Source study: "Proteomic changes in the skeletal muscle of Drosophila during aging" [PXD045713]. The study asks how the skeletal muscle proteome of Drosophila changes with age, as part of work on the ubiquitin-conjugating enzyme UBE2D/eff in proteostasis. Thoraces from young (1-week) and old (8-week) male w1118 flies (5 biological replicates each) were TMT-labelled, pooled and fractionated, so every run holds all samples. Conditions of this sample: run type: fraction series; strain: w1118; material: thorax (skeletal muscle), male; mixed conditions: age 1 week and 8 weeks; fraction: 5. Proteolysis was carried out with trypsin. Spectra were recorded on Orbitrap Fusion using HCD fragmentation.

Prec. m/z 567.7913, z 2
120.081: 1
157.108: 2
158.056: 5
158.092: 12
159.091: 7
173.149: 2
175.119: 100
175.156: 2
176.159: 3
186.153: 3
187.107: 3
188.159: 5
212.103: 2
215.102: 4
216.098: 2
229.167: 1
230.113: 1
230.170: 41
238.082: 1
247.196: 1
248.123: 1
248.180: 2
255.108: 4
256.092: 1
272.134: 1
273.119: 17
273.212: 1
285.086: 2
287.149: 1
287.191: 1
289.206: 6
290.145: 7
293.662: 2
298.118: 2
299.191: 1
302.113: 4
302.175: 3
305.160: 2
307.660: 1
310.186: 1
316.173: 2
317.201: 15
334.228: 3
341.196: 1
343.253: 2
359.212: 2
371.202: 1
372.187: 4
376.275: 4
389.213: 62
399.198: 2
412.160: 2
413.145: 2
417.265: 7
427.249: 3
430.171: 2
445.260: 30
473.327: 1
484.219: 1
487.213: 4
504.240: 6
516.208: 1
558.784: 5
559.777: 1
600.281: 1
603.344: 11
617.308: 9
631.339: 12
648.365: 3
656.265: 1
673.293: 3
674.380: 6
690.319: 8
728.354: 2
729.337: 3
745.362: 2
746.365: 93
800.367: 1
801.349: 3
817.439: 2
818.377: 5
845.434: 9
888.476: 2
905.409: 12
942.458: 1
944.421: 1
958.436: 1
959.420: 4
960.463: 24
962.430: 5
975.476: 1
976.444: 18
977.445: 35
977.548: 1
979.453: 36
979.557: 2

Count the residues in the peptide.
It contains 7 residues.

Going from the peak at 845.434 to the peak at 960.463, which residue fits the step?
It works out to 115.029, which fits aspartate (D) (residue mass 115.027).

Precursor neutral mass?
1133.568 Da, where the mass equals 2 times (m/z − 1.00728).

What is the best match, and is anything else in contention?
[+229.1629]-SQWDVDR (confidence 99%)

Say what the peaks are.
175.119 = y1, 290.145 = y2, 389.213 = y3, 504.240 = y4, 690.319 = y5, 818.377 = y6, 317.201 = b1, 445.260 = b2, 631.339 = b3, 746.365 = b4, 845.434 = b5, 960.463 = b6, 157.108 = y1-H2O, 158.092 = y1-NH3, 272.134 = y2-H2O, 273.119 = y2-NH3, 371.202 = y3-H2O, 372.187 = y3-NH3, 487.213 = y4-NH3, 673.293 = y5-NH3, 800.367 = y6-H2O, 801.349 = y6-NH3, 427.249 = b2-H2O, 728.354 = b4-H2O, 729.337 = b4-NH3, 942.458 = b6-H2O, 289.206 = a1, 417.265 = a2, 603.344 = a3, 817.439 = a5, 558.784 = parent-H2O^2+, 187.107 = internal-DV-CO, 215.102 = internal-DV, 302.113 = internal-WD, 430.171 = internal-QWD, 516.208 = internal-WDVD, 159.091 = imm. W, 230.170 = tag ion

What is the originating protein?
Connector of kinase to AP-1, isoform E (Cka, D3DML3), residues 118 to 124.

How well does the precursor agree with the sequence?
Error +1.1 ppm vs. calculated m/z 567.7907.

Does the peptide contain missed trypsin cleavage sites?
No site was missed.